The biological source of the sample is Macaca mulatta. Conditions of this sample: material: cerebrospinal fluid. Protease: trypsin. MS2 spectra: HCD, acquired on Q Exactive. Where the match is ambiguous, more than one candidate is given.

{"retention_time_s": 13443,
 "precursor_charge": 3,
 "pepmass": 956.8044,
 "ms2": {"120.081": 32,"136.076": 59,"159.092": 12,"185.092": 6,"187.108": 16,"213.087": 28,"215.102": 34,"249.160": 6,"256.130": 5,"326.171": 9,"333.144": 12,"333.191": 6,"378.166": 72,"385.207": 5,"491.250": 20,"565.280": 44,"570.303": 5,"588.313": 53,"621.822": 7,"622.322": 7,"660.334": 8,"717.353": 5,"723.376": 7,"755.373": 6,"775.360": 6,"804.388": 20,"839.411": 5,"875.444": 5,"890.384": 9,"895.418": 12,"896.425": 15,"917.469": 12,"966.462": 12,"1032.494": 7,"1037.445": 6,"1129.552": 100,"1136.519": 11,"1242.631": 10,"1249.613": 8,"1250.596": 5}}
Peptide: DVYLPSSIFQDDFVIPDISEPGTWK, very high, 99%
Mods: none
Chemical formula: C134H194N28O42
Precursor error: +0.3 ppm
Explained intensity: 75%
Measured neutral mass: 2867.391 Da
Stretches of unproven order: D1-V2, P5-I8, F9-V14, E20-T23, W24-K25
Matched peaks: [(120.081, "imm F"), (136.076, "imm Y"), (159.092, "imm W"), (185.092, "int(PS)"), (187.108, "a2"), (213.087, "int(PD)"), (215.102, "b2"), (256.130, "int(PGT)"), (326.171, "int(IPD)"), (333.191, "y2"), (378.166, "b3"), (385.207, "int(LPSS)"), (491.250, "b4"), (565.280, "y10 2+"), (621.822, "y11 2+"), (622.322, "y11 2+ isotope"), (660.334, "int(PSSIFQ)"), (717.353, "y6"), (804.388, "y7"), (875.444, "b8"), (917.469, "y8"), (1032.494, "y9"), (1129.552, "y10"), (1242.631, "y11")]